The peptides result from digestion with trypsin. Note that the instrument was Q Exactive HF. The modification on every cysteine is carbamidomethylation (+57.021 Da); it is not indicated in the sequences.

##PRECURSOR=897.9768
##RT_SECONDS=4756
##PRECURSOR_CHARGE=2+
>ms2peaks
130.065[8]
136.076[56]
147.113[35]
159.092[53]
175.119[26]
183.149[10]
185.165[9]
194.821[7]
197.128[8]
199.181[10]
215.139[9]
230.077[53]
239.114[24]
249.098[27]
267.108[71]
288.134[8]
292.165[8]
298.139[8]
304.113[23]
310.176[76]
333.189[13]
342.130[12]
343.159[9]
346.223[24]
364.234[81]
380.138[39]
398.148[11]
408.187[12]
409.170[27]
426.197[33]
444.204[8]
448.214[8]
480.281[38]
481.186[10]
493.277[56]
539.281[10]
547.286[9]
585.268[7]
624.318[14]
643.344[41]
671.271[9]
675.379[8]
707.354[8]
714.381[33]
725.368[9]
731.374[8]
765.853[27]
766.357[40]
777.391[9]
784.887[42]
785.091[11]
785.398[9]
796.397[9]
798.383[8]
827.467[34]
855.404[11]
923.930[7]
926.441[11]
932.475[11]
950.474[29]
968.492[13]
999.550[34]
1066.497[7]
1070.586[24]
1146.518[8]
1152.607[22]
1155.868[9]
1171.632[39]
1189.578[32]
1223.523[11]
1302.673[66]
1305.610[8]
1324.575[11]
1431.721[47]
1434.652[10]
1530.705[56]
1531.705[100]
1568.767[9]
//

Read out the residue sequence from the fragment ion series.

The precursor appears at m/z 897.9768 with charge 2+; its neutral mass is 1793.939 Da.

Reading from the C-terminal end, the y series starts at water plus a proton (19.018):
y1 147.113: +128.095 = K
y2 310.176: +163.063 = Y
y4 480.281: +170.105 = a gap (could be A + V, or G + L/I, in either order)
y5 643.344: +163.063 = Y
y6 714.381: +71.037 = A
y7 827.467: +113.086 = L/I
y9 999.550: +172.083 = a gap (could be A + T, in either order)
y10 1070.586: +71.036 = A
y11 1171.632: +101.046 = T
y12 1302.673: +131.041 = M
y13 1431.721: +129.048 = E
y14 1568.767: +137.046 = H
From the final y ion to the whole peptide (MH+): 226.18 = a mass that would fit L/I + L/I

Starting from a proton (1.007), the b series reads from the N-terminus:
b? 364.234: +363.227 = a gap (residues unknown)
b? 493.277: +129.043 = E
b? 624.318: +131.041 = M
b? 725.368: +101.050 = T
b? 796.397: +71.029 = A
b? 968.492: +172.095 = a gap (could be A + T, in either order)
b? 1152.607: +184.115 = a gap (could be A + L/I, in either order)

Together the steps give [226.18 Da]HEMTA[172.095 Da]LAY[170.105 Da]YK, with each open stretch written as its mass. L is written for L/I.

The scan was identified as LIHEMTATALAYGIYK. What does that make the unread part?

226.18 = LI (calculated 226.168)
172.095 = TA (calculated 172.085)
170.105 = GI (calculated 170.106)
Whole peptide: calculated 1793.939 Da, measured 1793.939.

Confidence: 99%
Explained peaks: {"Y immonium": 136.076, "y1": 147.113, "a2": 199.181, "int(HE-CO)": 239.114, "int(HE-H2O)": 249.098, "int(HE)": 267.108, "y2-H2O": 292.165, "y2": 310.176, "b3-H2O": 346.223, "b3": 364.234, "int(HEM-H2O)": 380.138, "int(HEM)": 398.148, "y4": 480.281, "b4": 493.277, "b5": 624.318, "y5": 643.344, "b6-H2O": 707.354, "y6": 714.381, "b6": 725.368, "y14²⁺": 784.887, "b7": 796.397, "y7": 827.467, "b9-H2O": 950.474, "b9": 968.492, "y9": 999.550, "y10": 1070.586, "b11": 1152.607, "y11": 1171.632, "y12": 1302.673, "y13": 1431.721, "y14": 1568.767}